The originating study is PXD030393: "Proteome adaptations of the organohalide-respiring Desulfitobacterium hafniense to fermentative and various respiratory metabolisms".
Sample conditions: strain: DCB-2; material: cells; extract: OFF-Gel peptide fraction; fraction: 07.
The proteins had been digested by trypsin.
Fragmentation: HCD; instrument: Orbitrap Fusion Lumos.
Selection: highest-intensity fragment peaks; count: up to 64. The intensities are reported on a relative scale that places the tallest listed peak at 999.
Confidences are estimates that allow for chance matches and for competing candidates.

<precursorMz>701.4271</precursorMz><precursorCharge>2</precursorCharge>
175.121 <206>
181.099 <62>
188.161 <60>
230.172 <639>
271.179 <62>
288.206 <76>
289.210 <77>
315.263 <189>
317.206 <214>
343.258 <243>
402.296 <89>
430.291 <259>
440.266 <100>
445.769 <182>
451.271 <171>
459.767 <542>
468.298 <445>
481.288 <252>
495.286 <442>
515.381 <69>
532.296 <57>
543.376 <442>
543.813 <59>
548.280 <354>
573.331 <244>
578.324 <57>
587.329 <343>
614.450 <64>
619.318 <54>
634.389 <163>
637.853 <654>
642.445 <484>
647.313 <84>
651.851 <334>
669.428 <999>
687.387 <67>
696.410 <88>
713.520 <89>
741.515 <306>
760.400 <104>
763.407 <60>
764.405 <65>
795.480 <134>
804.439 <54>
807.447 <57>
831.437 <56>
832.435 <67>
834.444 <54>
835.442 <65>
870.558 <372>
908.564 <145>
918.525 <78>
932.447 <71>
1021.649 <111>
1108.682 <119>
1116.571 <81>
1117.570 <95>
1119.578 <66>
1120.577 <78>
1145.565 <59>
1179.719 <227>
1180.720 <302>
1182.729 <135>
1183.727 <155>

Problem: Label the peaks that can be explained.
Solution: 175.121 (y1); 230.172 (tag ion); 271.179 (y2-NH3); 288.206 (y2); 289.210 (a1); 317.206 (b1); 402.296 (a2); 430.291 (b2); 468.298 (y4-CH4SO); 515.381 (a3); 532.296 (y4); 543.376 (b3); 614.450 (a4); 642.445 (b4); 669.428 (parent-CH4SO++); 696.410 (y6-CH4SO); 713.520 (a5); 741.515 (b5); 795.480 (y7-CH4SO); 870.558 (b6); 908.564 (y8-CH4SO); 1021.649 (y9-CH4SO)

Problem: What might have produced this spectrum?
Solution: (+229.16)-SLLVVEPM(+15.99)LR
P(correct): 0.99

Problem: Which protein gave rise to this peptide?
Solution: Argininosuccinate lyase (argH, B8FWX3), residues 337 to 346.

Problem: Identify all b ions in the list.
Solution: b1, b2, b3, b4, b5 and b6.

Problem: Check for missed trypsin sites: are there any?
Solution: It has none.

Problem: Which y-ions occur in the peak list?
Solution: y1, y2 and y4.